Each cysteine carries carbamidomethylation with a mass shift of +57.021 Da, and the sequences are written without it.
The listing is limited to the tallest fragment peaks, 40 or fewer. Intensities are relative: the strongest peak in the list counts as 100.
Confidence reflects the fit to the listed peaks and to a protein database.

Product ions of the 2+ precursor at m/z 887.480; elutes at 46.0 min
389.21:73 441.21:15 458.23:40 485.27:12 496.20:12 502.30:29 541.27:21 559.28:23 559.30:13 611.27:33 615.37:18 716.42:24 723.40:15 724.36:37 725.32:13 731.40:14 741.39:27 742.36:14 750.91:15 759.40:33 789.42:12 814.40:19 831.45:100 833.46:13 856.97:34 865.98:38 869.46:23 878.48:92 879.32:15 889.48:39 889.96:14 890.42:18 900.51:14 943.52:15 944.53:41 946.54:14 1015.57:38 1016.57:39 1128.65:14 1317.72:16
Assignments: {"831.45": "y7", "878.48": "precursor-H2O^2", "389.21": "y3", "944.53": "y8", "458.23": "b4", "1016.57": "y9 isotope", "1015.57": "y9", "759.40": "b7", "502.30": "y4", "741.39": "b7-H2O", "716.42": "y6", "559.28": "b5", "541.27": "b5-H2O", "615.37": "y5", "943.52": "b9", "441.21": "b4-NH3", "742.36": "b7-NH3", "1128.65": "y10", "485.27": "y4-NH3"}
Proposed peptide: QTGK[+43.0058]TSIAIDTIINQK, probability 0.85; alternatively something else, probability 0.15
Modified residues: carbamylation on K4
Chemical formula: C75H132N22O27
Theoretical neutral mass: 1772.9632 Da
Share of listed intensity explained: 61%
Neutral mass: 1772.945 Da
Stretches of unproven order: Q1-K4, N14-K16

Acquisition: Experimental condition: organism: Macaca fascicularis; material: sperm. Protein digestion was performed with trypsin. Data acquired on timsTOF Pro.